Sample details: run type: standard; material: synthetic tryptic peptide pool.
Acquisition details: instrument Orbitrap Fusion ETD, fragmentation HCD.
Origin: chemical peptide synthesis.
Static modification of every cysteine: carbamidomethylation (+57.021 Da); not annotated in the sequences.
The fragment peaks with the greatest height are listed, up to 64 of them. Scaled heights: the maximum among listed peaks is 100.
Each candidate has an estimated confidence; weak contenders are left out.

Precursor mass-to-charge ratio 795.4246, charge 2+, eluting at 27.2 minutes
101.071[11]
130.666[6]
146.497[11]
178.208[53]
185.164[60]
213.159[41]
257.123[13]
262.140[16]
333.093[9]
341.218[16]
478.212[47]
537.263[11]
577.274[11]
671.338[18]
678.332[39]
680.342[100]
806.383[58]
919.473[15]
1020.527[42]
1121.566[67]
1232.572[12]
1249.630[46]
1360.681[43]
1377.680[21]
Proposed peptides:
- IVQQTTLQTVSEDK [secure, 99%]
Bonds covered: 10 of 13
Neutral mass: 1588.835 Da
Fragment matches: {"101.071": "Q immonium", "185.164": "a2", "213.159": "b2", "257.123": "internal QQ", "262.140": "y2", "341.218": "b3", "478.212": "y4", "577.274": "y5", "678.332": "y6", "680.342": "y12-H2O++", "806.383": "y7", "919.473": "y8", "1020.527": "y9", "1121.566": "y10", "1249.630": "y11", "1360.681": "y12-NH3", "1377.680": "y12"}